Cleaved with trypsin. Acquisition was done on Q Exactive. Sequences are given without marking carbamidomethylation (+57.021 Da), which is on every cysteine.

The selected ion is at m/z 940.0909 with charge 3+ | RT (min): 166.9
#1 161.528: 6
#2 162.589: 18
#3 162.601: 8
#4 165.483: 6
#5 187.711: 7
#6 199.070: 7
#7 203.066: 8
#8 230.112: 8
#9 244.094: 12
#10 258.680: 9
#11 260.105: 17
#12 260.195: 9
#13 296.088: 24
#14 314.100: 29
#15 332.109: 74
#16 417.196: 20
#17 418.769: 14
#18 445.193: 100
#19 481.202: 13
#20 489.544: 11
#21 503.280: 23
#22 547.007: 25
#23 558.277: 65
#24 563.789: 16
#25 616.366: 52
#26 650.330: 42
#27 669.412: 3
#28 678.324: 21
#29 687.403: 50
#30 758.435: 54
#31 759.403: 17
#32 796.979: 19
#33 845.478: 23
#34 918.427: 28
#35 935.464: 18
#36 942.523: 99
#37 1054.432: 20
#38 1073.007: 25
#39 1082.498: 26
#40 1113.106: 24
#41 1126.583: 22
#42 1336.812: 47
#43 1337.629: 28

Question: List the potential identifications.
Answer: [Acetyl]-SSDLLVDLHDDLGGDDS[Phospho]PSAALDQLK (confidence 0.99)

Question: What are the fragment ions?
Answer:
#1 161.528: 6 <?>
#2 162.589: 18 <?>
#3 162.601: 8 <?>
#4 165.483: 6 <?>
#5 187.711: 7 <?>
#6 199.070: 7 <b2-H2O>
#7 203.066: 8 <SD internal>
#8 230.112: 8 <SAA internal>
#9 244.094: 12 <DQ internal>
#10 258.680: 9 <?>
#11 260.105: 17 <?>
#12 260.195: 9 <y2>
#13 296.088: 24 <?>
#14 314.100: 29 <b3-H2O>
#15 332.109: 74 <b3>
#16 417.196: 20 <a4>
#17 418.769: 14 <?>
#18 445.193: 100 <b4>
#19 481.202: 13 <DLHD internal>
#20 489.544: 11 <?>
#21 503.280: 23 <y4>
#22 547.007: 25 <?>
#23 558.277: 65 <b5>
#24 563.789: 16 <y11-H3PO4++>
#25 616.366: 52 <y5>
#26 650.330: 42 <?>
#27 669.412: 3 <?>
#28 678.324: 21 <y14-H3PO4++>
#29 687.403: 50 <y6>
#30 758.435: 54 <y7>
#31 759.403: 17 <?>
#32 796.979: 19 <?>
#33 845.478: 23 <y8>
#34 918.427: 28 <y18-H3PO4++>
#35 935.464: 18 <?>
#36 942.523: 99 <y9>
#37 1054.432: 20 <?>
#38 1073.007: 25 <?>
#39 1082.498: 26 <?>
#40 1113.106: 24 <?>
#41 1126.583: 22 <y11-H3PO4>
#42 1336.812: 47 <?>
#43 1337.629: 28 <?>

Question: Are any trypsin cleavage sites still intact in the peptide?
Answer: Count: 0.

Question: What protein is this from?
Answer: Rho GTPase-activating protein 1-like (LOC113051460, A0A6P6KFY1, Carassius auratus), residues 2 to 27.

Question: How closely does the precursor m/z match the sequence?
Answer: By calculation the m/z is 940.0937, which means an error of -3.0 ppm.

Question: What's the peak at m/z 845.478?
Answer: The ion y8 gives the peak at m/z 845.478; it corresponds to the last 8 residues (SAALDQLK), charge 1+.